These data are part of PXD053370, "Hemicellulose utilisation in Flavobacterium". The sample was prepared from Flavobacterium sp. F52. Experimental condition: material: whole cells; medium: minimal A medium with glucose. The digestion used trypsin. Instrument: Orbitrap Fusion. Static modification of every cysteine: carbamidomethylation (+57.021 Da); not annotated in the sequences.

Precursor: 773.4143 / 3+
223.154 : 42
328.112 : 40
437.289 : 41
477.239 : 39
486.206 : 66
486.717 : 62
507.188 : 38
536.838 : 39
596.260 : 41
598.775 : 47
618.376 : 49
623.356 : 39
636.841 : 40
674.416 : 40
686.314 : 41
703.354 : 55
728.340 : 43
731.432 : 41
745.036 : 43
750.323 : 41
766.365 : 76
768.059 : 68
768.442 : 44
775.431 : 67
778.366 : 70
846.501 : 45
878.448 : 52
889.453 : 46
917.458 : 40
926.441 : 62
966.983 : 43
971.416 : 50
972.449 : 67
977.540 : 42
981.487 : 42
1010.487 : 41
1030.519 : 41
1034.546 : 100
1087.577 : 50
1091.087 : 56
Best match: HLDNFTNELYSIKDGIVVIK
Probability correct: 60%
Peak assignments: a2 at 223.154 | b8 2+ at 486.206 | y12 2+ at 674.416 | b6 at 728.340 | b8 at 971.416 | y18 2+ at 1034.546 | y19 2+ at 1091.087